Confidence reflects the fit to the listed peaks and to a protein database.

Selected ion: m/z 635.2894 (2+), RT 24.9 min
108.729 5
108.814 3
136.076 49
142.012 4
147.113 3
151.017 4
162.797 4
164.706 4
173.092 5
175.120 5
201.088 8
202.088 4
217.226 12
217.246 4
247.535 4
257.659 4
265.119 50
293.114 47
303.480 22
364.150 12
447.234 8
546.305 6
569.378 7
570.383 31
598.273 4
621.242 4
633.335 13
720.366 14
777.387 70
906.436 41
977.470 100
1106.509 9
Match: YEAEGSSVNSAR - 99%
Formula: C51H80N16O22 | Calculated mass: 1268.5633 Da | Precursor error: +0.7 ppm | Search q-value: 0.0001 | Protein match: Blanks (blanks, Q9VRL8) | Species: Drosophila melanogaster | Measured neutral mass: 1268.564 Da | Residues the ladder does not order: N9-A11
Annotation:
108.729 5 ?
108.814 3 ?
136.076 49 imm. Y
142.012 4 ?
147.113 3 ?
151.017 4 ?
162.797 4 ?
164.706 4 ?
173.092 5 int EA-CO
175.120 5 y1
201.088 8 int EA
202.088 4 ?
217.226 12 ?
217.246 4 ?
247.535 4 ?
257.659 4 ?
265.119 50 a2
293.114 47 b2
303.480 22 ?
364.150 12 b3
447.234 8 y4
546.305 6 y5
569.378 7 ?
570.383 31 ?
598.273 4 ?
621.242 4 ?
633.335 13 y6
720.366 14 y7
777.387 70 y8
906.436 41 y9
977.470 100 y10
1106.509 9 y11

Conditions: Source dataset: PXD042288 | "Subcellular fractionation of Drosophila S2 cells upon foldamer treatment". The sample material stems from Drosophila melanogaster. Sample conditions: material: cultured cells; medium: Schneider's Drosophila medium; time: 48 h. Digestion enzyme: trypsin. Tandem mass spectra were obtained on Q Exactive HF by means of HCD fragmentation.